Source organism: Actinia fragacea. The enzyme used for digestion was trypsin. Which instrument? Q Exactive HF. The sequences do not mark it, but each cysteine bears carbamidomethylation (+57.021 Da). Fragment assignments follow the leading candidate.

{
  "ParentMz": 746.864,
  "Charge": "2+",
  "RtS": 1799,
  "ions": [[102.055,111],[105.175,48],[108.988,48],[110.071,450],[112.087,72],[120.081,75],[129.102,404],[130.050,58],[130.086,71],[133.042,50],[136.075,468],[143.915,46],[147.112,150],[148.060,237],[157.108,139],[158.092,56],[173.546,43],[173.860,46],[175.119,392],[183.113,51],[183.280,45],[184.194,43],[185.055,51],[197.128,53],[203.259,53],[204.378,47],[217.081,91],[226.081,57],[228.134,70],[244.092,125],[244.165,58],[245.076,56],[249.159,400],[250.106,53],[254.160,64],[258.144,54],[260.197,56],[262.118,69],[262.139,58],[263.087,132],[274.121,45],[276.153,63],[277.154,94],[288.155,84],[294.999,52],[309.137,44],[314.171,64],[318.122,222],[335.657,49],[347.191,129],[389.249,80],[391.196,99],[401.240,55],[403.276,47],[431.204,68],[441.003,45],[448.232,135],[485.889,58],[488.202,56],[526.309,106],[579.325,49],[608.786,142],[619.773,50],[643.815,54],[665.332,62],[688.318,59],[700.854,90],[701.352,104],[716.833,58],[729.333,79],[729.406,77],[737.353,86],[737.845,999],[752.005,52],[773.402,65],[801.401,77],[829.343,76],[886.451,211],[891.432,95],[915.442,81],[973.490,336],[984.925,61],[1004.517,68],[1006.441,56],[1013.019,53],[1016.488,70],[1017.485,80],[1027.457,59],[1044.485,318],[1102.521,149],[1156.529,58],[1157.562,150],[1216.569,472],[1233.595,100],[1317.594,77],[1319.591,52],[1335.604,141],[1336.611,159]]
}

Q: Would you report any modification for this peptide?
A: Modifications to report: none.

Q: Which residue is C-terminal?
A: R = arginine.

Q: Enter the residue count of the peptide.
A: 12 residues in total.

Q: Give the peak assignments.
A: 102.055 -> imm(E), 110.071 -> imm(H), 112.087 -> imm(R-NH3), 133.042 -> imm(C(cam)), 136.075 -> imm(Y), 157.108 -> y1-H2O, 158.092 -> y1-NH3, 175.119 -> y1, 217.081 -> internal ES, 226.081 -> internal NE-H2O, 228.134 -> internal LN, 244.092 -> internal NE, 249.159 -> a2, 274.121 -> internal CL, 277.154 -> b2, 389.249 -> y3, 391.196 -> b3, 526.309 -> y4, 608.786 -> y10^2, 665.332 -> y11^2, 737.845 -> precursor-H2O^2, 886.451 -> y7, 973.490 -> y8, 1102.521 -> y9, 1216.569 -> y10

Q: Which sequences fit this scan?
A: YLNESSCLHTLR (very high)
Likely interfering peptide: RGCNISINEICR (2+), giving 448.232 -> y3, 488.202 -> b4, 688.318 -> b6, 801.401 -> b7, 891.432 -> y7, 915.442 -> b8, 1004.517 -> y8, 1044.485 -> b9, 1157.562 -> b10, 1317.594 -> b11, 1335.604 -> y11